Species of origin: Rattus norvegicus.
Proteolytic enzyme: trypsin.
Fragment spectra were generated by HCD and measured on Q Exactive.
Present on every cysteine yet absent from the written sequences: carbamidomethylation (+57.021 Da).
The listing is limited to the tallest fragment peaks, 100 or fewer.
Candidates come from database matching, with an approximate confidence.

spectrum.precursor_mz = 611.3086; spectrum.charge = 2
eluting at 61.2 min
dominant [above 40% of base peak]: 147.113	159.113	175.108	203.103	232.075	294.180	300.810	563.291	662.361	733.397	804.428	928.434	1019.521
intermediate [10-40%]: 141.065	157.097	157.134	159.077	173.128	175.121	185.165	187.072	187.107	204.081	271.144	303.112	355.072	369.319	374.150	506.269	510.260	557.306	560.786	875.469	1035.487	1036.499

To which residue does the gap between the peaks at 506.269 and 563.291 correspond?
Here the gap is 57.022, a match for glycine (G) with its residue mass of 57.021.

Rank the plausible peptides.
SVCAAAVGAPYR (very high)

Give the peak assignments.
y1 (175.12) | y4 (506.27) | y5 (563.29) | y6 (662.36) | y7 (733.40) | y8 (804.43) | y9 (875.47) | y10 (1035.49) | b2 (187.11) | a2 (159.11) | int(CAA) (303.11) | int(CAAA) (374.15) | y10 M+1 (1036.50)

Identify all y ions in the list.
y1, y4, y5, y6, y7, y8, y9 and y10.

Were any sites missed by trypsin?
It has none.